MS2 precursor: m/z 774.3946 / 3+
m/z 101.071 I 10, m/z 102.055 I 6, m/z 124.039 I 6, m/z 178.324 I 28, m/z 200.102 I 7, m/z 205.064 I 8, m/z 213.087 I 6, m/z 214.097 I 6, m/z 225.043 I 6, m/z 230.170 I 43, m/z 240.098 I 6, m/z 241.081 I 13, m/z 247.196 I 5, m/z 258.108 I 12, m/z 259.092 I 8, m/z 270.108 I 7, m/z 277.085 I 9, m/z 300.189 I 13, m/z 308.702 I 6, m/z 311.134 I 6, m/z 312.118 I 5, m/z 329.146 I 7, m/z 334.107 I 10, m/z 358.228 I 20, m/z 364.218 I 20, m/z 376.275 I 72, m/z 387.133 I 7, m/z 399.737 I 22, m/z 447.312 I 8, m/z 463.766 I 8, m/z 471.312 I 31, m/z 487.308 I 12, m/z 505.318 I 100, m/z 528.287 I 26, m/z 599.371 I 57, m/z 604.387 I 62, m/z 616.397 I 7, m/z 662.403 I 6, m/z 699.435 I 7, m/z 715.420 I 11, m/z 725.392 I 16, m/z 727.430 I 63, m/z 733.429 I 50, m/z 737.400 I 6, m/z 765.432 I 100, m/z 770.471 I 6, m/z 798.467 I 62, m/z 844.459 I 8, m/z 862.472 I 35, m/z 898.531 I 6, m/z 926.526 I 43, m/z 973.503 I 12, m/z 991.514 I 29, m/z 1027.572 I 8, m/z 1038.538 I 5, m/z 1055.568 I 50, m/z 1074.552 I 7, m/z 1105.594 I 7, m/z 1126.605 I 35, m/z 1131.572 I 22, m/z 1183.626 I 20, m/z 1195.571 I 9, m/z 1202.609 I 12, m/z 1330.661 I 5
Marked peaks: y1 376.275; y2 505.318; y3 604.387; y4 733.429; y5 862.472; y6 991.514; y8 1195.571; b1 358.228; b2 471.312; b3 599.371; b4 727.430; b5 798.467; b6 926.526; b7 1055.568; b8 1126.605; b9 1183.626; b10 1330.661; y2-H2O 487.308; y4-H2O 715.420; y5-H2O 844.459; y6-H2O 973.503; y7-CH4SO 1074.552; y8-CH4SO 1131.572; y9-CH4SO 1202.609; b7-NH3 1038.538; a4 699.435; a5 770.471; a6 898.531; a7 1027.572; QA internal 200.102; GM(+15.99) internal 205.064; QE-H2O internal 240.098; EE-H2O internal 241.081; QE internal 258.108; EE internal 259.092; M(+15.99)E internal 277.085; AQE-H2O internal 311.134; AQE internal 329.146; GM(+15.99)E internal 334.107; imm Q 101.071; imm E 102.055; cleaved tag 230.170
Ranking: {"(+229.16)-QLQQAQEAGM(+15.99)EEEVEK(+229.16)": 0.99}
PTMs: a TMT 6/10/11-plex tag on the N-terminus, oxidation on M10 and a TMT 6/10/11-plex tag on K16; Bond coverage: 15 of 15; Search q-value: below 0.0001; From protein: Flap endonuclease 1 (Fen1, P39749); Position in protein: 108-123; Order not shown by the fragments: none

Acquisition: Source organism: Mus musculus. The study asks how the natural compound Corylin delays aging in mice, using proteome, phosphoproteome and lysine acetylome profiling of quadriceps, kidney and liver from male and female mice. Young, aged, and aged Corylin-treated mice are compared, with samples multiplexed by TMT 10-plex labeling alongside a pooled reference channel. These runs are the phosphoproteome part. Experimental condition: strain: C57BL/6J; material: quadriceps muscle; extract: TiO2 phosphopeptide enrichment (acetyl-lysine flow-through); sex: female; mixed groups: young, aged, aged + Corylin, pooled reference. Peptides were generated by digestion with trypsin. Tandem mass spectra were obtained on Orbitrap Fusion Lumos.